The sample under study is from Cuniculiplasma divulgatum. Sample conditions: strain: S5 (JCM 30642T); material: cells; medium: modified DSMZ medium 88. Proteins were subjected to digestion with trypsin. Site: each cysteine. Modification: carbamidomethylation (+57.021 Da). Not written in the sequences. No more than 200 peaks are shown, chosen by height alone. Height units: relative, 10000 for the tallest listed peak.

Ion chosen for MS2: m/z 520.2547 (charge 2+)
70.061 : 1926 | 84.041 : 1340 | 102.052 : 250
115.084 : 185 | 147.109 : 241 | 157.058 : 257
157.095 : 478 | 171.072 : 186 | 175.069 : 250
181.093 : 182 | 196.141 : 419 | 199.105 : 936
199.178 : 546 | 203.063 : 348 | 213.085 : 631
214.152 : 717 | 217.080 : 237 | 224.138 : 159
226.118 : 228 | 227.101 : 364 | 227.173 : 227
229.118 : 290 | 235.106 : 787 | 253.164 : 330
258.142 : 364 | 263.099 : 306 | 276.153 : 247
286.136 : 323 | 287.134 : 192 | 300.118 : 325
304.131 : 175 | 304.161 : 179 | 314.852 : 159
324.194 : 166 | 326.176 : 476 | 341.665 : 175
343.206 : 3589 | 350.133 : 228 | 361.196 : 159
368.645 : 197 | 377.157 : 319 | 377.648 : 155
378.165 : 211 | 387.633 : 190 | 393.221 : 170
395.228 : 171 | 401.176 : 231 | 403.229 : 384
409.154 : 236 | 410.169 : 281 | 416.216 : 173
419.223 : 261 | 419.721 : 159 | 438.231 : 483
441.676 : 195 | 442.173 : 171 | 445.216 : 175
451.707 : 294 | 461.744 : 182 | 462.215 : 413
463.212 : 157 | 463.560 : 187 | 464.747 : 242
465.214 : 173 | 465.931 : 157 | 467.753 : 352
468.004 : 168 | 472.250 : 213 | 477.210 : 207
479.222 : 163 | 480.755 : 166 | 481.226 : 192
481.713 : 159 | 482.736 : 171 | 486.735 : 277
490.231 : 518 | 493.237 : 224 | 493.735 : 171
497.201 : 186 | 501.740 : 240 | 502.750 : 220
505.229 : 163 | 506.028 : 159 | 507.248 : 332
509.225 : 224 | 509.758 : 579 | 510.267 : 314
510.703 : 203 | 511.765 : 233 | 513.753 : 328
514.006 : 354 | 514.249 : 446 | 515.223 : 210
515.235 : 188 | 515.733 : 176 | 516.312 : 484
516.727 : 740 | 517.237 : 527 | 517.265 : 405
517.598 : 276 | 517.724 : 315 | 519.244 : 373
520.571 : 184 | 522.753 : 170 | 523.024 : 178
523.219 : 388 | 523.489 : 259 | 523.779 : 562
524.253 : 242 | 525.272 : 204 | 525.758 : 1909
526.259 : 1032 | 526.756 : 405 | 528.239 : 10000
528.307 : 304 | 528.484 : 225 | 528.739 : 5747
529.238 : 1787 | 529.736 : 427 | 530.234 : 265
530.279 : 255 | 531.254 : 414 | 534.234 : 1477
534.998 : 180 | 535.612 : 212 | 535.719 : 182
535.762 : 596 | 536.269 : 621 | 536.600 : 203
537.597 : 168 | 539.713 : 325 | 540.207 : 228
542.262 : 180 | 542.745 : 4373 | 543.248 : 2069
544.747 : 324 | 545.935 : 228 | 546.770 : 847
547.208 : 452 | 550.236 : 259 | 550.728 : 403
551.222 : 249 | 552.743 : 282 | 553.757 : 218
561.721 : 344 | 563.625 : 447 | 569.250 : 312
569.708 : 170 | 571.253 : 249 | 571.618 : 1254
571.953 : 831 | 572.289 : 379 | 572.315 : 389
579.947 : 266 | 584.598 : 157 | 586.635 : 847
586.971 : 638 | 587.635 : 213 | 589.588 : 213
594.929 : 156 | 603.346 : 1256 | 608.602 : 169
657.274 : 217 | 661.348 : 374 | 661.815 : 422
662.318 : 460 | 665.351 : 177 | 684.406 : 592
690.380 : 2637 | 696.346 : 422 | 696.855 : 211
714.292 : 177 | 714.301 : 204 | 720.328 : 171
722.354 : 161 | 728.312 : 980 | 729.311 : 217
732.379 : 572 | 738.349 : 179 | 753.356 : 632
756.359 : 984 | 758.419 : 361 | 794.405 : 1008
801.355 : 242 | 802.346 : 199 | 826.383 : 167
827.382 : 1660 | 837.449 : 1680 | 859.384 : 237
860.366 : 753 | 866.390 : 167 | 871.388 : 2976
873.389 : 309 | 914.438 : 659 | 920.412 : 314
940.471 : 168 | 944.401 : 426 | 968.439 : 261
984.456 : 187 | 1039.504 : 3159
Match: SDFSSLVER - probable
Modifications: none; Molecular formula: C44H70N12O17; Monoisotopic mass: 1038.4982 Da; Matched intensity: 10%; Bond coverage: 6 of 8; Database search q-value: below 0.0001; Precursor neutral mass: 1038.495 Da
Peak labels: 175.069 -> a2+; 203.063 -> b2+; 287.134 -> y2-NH3+; 304.161 -> y2+; 350.133 -> b3+; 403.229 -> y3+; 419.223 -> y7++; 419.721 -> y7++ M+1; 516.312 -> y4+; 603.346 -> y5+; 690.380 -> y6+; 837.449 -> y7+; 1039.504 -> parent+